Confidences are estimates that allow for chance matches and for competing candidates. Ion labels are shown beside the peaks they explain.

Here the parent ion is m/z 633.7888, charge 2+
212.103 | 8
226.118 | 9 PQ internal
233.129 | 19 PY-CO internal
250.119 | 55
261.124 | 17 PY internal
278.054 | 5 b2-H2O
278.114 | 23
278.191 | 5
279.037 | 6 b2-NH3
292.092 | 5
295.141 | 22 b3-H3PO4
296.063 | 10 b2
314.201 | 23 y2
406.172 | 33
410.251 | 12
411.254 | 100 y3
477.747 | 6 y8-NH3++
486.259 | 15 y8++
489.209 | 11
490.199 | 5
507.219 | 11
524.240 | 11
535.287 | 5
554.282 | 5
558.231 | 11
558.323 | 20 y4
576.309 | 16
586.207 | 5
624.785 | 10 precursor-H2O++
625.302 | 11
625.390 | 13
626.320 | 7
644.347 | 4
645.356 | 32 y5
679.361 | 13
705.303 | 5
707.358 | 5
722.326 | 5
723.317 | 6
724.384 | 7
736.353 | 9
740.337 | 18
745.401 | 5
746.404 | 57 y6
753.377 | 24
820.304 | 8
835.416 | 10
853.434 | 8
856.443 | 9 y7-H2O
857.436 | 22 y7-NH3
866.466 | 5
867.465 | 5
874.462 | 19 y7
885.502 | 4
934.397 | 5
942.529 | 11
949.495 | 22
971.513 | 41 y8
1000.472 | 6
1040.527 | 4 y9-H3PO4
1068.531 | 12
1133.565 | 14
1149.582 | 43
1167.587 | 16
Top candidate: QS[+79.9663]PQTSFPYK[+4.0251]
Conf.: very high, 99%
Calculated monoisotopic mass: 1265.5631 Da; Cleavages seen: 7 of 9; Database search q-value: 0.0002; Protein: MAP7 domain-containing protein 3 (MAP7D3, Q8IWC1); Location: 532-541; Organism: Homo sapiens

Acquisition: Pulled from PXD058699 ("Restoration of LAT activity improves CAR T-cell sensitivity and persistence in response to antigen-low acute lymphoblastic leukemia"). Source species: Homo sapiens. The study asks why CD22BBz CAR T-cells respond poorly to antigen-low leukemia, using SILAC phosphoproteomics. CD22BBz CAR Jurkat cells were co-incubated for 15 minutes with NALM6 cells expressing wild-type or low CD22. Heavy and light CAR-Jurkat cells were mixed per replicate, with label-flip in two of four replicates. Enzyme: trypsin. The experiment used Q Exactive HF-X as its mass spectrometer. Fragments with a clear isotope pattern were recalculated as singly charged ions.